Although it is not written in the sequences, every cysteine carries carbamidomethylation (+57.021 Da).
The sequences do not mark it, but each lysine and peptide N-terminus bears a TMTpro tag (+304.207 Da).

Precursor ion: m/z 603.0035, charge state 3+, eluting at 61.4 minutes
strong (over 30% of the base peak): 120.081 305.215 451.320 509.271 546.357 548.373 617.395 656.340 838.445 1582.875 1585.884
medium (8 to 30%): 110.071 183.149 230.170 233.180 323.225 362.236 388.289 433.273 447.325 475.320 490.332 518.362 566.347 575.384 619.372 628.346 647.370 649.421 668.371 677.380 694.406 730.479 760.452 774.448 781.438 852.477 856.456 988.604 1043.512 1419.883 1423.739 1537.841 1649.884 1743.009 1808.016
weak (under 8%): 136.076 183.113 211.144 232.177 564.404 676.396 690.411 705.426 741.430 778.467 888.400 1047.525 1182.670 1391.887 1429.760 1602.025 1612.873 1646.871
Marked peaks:
| m/z | ion |
|---|---|
| 120.081 | imm F |
| 305.215 | cleaved tag |
| 362.236 | b1+ |
| 451.320 | y1+ |
| 509.271 | b2+ |
| 566.347 | y2+ |
| 628.346 | a3+ |
| 656.340 | b3+ |
| 676.396 | y3-H2O+ |
| 677.380 | y3-NH3+ |
| 694.406 | y3+ |
| 705.426 | b4-CH4SO+ |
| 781.438 | y4+ |
| 838.445 | b5-H2O+ |
| 852.477 | y5+ |
| 856.456 | b5+ |
Peptide call: GM(+15.99)FLSVASQDK
How sure: secure
PTMs: oxidation on M2
Formula: C67[13C]14H133N15[15N]4O24S
Calculated monoisotopic mass: 1805.9843 Da
Precursor error: +2.4 ppm
Matched intensity: 35%
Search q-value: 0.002
Neutral mass: 1805.989 Da
Order not shown by the fragments: L4-S5
Likely also present: QLALAEGKPIETPK/4 at m/z 602.62, with b2+ 546.357, y2+ 548.373, b3+ 617.395, y3+ 649.421, b4+ 730.479, y4+ 778.467, y6+ 988.604, b8+ 1419.883

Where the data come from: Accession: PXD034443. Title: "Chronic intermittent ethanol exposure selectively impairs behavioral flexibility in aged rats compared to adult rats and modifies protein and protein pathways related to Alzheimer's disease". Sample origin: Rattus norvegicus. Conditions of this sample: material: hippocampus; time: aged (70 weeks old at start); tmt mix: ethanol gavage and water gavage rats; fraction: 9. Proteins were cut into peptides with trypsin. The peptides were measured on Q Exactive HF.